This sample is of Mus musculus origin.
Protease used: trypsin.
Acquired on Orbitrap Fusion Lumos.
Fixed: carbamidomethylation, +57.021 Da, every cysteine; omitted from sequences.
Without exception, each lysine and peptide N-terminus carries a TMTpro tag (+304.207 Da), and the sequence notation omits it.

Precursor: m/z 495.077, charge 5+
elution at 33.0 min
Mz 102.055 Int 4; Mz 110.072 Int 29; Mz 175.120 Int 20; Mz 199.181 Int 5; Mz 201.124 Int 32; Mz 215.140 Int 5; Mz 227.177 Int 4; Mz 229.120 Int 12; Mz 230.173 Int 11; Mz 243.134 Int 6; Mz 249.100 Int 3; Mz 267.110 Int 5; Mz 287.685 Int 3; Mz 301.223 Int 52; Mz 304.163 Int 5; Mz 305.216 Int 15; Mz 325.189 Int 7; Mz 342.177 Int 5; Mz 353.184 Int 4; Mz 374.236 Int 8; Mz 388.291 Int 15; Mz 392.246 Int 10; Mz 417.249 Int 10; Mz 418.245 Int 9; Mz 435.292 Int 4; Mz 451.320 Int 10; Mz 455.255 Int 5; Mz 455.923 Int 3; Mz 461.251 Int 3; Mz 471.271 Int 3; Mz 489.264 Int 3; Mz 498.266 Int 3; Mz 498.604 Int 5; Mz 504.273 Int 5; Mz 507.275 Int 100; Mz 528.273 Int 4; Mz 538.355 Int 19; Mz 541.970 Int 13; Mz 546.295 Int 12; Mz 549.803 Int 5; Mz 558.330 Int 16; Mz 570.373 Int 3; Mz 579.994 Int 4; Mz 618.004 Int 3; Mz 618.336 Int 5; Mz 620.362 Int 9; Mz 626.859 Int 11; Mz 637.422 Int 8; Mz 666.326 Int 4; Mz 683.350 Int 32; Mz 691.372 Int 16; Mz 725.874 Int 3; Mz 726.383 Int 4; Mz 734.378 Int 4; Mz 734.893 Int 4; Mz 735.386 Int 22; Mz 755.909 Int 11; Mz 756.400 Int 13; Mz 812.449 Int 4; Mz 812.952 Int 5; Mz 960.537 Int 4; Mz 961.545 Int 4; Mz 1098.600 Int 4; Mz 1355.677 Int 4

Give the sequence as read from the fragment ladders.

Precursor m/z = 495.077, charge = 5+, neutral mass = 2470.349 Da.

y ions: C-terminus first, starting mass water plus a proton (19.018):
y1 175.120: +156.102 = R
y2 304.163: +129.043 = E
y3 417.249: +113.086 = L/I
y4 546.295: +129.046 = E
y5 683.350: +137.055 = H
Gap from the last y ion to MH+: 1788.01 = an unresolved gap

Reading from the N-terminal end, the b series starts at a proton (1.007):
b1 392.246: +391.239 = S with the terminal +304.21
b2 507.275: +115.029 = D
b3 620.362: +113.087 = L/I
b4 735.386: +115.024 = D
b6 961.545: +226.159 = a gap consistent with L/I + L/I

b 961.545 plus y 683.350 differs from the neutral mass plus two protons by 827.47 = an unresolved gap

Combined: SDLD{226.159}{827.47}HELER. These steps give only the mass of each gap. I and L are not distinguished.

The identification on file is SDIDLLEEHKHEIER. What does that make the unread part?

- LL: calculated 226.168, observed 226.159
- EEHK[TMTpro]: calculated 827.446, observed 827.47
Whole peptide: calculated 2470.331 Da, measured 2470.349.

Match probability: 99%
Ion assignments:
102.055 imm(E)
110.072 imm(H)
175.120 y1
199.181 int LL-28
201.124 int DI-28
215.140 int LE-28
227.177 int LL
229.120 int DI
243.134 int LE
249.100 int EH-18
267.110 int EH
304.163 y2
305.216 whole tag
342.177 y5^2
392.246 b1
417.249 y3
418.245 y7^3
461.251 y8^3
489.264 b2-18
504.273 y9^3
507.275 b2
528.273 y4-18
541.970 y10^3
546.295 y4
558.330 y6^2
570.373 int HK
618.004 y12^3
618.336 y7-17^2
620.362 b3
626.859 y7^2
666.326 y5-17
683.350 y5
691.372 y8^2
735.386 b4
755.909 y9^2
812.449 y10^2
812.952 y10^2+i
961.545 b6